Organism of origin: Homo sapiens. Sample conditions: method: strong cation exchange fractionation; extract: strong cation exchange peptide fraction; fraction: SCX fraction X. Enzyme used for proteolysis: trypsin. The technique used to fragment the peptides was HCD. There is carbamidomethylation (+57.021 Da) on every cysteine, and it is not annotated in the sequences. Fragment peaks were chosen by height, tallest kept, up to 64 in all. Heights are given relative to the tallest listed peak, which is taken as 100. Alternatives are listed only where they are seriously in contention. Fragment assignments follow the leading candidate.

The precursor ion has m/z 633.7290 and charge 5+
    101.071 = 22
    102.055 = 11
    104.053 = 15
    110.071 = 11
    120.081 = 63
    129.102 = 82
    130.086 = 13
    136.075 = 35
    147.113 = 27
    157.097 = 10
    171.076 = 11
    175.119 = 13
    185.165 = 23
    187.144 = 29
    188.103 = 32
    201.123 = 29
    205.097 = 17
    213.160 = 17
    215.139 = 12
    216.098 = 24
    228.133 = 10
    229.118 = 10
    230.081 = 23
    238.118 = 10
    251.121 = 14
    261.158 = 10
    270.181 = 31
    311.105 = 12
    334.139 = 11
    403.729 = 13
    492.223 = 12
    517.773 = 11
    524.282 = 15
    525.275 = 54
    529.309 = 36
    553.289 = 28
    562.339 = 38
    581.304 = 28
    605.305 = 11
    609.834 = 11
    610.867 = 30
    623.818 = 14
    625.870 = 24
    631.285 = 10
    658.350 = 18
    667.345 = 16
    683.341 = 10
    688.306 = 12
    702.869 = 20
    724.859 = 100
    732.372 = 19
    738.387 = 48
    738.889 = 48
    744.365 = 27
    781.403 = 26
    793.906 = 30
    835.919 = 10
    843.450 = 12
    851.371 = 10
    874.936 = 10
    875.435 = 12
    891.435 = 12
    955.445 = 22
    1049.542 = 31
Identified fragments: b13++ = 724.859, y1-H2O = 129.102, y13++ isotope = 738.889, y13++ = 738.387, y14-NH3++ = 793.906, b10++ = 553.289, y1 = 147.113, b14++ = 781.403, Q immonium = 101.071, y12++ = 702.869, b12++ = 667.345, y1-NH3 = 130.086, H immonium = 110.071, b11++ = 609.834, E immonium = 102.055, b9++ = 517.773
Proposed peptides:
- KALQEAHQQALDDLQAEEDKVNSLNKTK (prob. 90%)
PTMs: none
Formula: C133H222N40O49
Calculated mass: 3163.6109 Da
Explained intensity: 35%
Bond coverage: 9 of 27
Protein match: Myosin-3 (MYH3, P11055)
Location: 998-1025
Organism: Homo sapiens
Measured neutral mass: 3163.609 Da
Stretches of unproven order: K1-Q9, E17-T27